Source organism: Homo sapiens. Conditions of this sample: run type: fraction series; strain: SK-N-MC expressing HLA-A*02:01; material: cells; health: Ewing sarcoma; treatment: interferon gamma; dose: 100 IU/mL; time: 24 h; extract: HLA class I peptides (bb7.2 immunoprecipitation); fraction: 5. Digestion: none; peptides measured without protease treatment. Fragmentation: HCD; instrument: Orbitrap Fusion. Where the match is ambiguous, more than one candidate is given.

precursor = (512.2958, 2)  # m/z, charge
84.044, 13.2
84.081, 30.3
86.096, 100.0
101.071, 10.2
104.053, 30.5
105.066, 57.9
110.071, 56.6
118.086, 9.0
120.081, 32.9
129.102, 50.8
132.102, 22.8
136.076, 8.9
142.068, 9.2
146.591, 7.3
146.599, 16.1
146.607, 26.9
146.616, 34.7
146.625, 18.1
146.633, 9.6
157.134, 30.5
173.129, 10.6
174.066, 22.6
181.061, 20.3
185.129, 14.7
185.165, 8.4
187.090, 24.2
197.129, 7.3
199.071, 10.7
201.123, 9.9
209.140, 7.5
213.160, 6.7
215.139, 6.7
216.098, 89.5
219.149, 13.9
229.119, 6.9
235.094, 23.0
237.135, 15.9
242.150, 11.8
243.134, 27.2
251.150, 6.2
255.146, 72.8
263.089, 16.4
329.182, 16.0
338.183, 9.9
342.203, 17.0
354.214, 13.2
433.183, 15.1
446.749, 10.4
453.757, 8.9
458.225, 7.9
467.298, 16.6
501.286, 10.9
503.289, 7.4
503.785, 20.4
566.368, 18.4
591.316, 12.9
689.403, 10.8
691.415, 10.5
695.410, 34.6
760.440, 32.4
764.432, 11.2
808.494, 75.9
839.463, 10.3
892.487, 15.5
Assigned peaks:
ion	m/z
y1 +V	118.09
y2 +H	255.15
y3 +V	354.21
y4 +L	467.30
y5 +V	566.37
y6 +E	695.41
y7 +L	808.49
b2 +SQ	216.10
b3 +L	329.18
b4 +E	458.23
b8^2+	453.76
y2-H2O	237.14
b2-NH3	199.07
precursor-H2O^2+	503.29
precursor-NH3^2+	503.79
internal LEV	342.20
Imm-E-H2O	84.04
Imm-L/I	86.10
Imm-Q	101.07
Imm-H	110.07
Shortlist: {"SQLEVLVHV": "99%"}
Modified residues: none; Elemental formula: C46H78N12O14; Monoisotopic mass: 1022.5760 Da; Mass error: +1.0 ppm; Share of listed intensity explained: 44%; Cleavages seen: 7 of 8; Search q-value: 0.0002; From protein: NXPE family member 3 (NXPE3, Q969Y0); Residues: 121-129; Taxon: Homo sapiens; Residues the ladder does not order: S1-Q2